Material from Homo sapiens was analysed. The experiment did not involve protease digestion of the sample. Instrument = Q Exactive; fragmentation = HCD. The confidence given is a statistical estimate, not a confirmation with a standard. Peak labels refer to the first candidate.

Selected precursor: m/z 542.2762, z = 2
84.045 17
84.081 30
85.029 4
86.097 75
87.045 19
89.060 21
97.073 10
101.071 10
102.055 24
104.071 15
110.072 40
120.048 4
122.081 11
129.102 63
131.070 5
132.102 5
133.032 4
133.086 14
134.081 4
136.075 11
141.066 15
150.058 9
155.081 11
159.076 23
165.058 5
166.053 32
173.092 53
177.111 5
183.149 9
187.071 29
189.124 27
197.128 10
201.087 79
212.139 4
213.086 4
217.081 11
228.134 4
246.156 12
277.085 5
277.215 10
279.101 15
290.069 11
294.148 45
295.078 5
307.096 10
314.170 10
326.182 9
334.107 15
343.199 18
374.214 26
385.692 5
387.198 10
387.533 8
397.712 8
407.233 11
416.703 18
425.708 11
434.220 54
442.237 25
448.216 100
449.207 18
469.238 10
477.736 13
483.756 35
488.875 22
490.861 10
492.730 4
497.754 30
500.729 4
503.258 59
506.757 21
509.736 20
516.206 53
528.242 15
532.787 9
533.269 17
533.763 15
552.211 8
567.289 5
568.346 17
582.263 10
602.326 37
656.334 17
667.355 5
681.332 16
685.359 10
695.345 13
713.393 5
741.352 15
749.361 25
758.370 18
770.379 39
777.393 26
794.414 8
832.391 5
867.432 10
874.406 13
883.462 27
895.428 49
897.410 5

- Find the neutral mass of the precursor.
  Applying (m/z − 1.00728) × 2 yields 1082.538 Da.

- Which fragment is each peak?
  448.216 b8²⁺, 201.087 b2, 86.097 Imm-L/I, 173.092 a2, 895.428 b8, 110.072 Imm-H, 770.379 y7, 497.754 b9²⁺, 84.081 Imm-K-NH3, 883.462 y8, 189.124 y2, 442.237 y8²⁺, 102.055 Imm-E, 506.757 y9²⁺, 758.370 b7, 656.334 y6, 84.045 Imm-E-H2O, 533.269 precursor-H2O²⁺, 528.242 y5, 533.763 precursor-NH3²⁺, 314.170 b3, 867.432 a8, 326.182 y3, 385.692 y7²⁺

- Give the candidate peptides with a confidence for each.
  AEINKSDHVA 0.99

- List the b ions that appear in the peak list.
  b2, b3, b7, b8 and b9.

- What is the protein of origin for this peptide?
  Sacsin (SACS, Q9NZJ4), residues 2171 to 2180.

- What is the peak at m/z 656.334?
  Peak m/z 656.334 -> y6: the last 6 residues (KSDHVA), charge 1+.